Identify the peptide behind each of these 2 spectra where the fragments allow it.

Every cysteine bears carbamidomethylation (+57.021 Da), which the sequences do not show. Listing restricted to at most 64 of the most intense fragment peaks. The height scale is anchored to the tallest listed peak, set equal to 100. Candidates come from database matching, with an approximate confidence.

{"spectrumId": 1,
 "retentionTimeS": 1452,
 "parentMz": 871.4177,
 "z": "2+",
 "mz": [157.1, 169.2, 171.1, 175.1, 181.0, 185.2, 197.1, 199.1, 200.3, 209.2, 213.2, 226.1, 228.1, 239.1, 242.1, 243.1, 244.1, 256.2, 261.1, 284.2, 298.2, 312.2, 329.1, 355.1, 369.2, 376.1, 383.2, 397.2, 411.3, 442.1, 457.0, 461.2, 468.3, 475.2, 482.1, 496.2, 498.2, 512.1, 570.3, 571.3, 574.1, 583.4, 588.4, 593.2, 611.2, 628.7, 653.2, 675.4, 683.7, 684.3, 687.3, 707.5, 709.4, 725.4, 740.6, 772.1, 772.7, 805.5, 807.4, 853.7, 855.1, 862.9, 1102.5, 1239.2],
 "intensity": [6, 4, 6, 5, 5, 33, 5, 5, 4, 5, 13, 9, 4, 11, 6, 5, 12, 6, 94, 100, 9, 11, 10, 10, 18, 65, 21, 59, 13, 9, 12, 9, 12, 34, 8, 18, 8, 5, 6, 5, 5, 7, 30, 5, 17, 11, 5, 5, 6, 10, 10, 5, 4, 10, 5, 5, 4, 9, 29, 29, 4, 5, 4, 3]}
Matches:
  KNKEQLSDM[+15.9949]MM[+15.9949]INK, probability 35%
  KNKEQLSDMM[+15.9949]M[+15.9949]INK, probability 30%
  KNKEQLSDM[+15.9949]M[+15.9949]MINK, probability 25%
Too few site-determining ions to place the modification firmly.
From protein: Ras GTPase-activating-like protein IQGAP1 (IQGAP1, P46940)
Annotation for the first candidate: [(261.1, "y2"), (807.4, "y13++"), (244.1, "y2-NH3"), (226.1, "b2-NH3"), (482.1, "b4-H2O"), (611.2, "b5-NH3")]

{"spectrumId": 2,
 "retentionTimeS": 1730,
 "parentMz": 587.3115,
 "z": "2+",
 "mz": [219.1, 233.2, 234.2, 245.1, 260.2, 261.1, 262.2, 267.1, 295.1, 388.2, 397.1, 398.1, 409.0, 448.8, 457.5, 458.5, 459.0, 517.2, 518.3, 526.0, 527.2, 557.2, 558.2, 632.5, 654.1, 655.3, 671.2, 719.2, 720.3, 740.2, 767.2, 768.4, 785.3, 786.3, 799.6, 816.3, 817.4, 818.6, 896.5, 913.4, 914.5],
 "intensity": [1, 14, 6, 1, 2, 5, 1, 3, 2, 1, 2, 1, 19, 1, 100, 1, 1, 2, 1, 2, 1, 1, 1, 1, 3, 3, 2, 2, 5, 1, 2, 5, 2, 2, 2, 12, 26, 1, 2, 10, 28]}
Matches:
  [+42.0106]-M[+15.9949]APERLRSR, probability 90%
PTMs: acetylation on the N-terminus and oxidation on M1 | Precursor error: +0.0 ppm | Cleavages seen: 2 of 8 | From protein: DNA polymerase epsilon subunit 2 (POLE2, P56282)
Annotation: [(816.3, "y6"), (409.0, "y6++"), (913.4, "y7"), (457.5, "y7++"), (261.1, "b2"), (233.2, "a2")]

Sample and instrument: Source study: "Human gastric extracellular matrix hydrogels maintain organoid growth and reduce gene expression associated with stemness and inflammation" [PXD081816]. The sample was obtained from Homo sapiens. Conditions of this sample: clinical group: normal; extract: chloroform/methanol precipitated protein, tryptic digest. The protease here was trypsin. Spectrometer: Orbitrap Eclipse. Expect fragment mass errors of up to 0.5 m/z.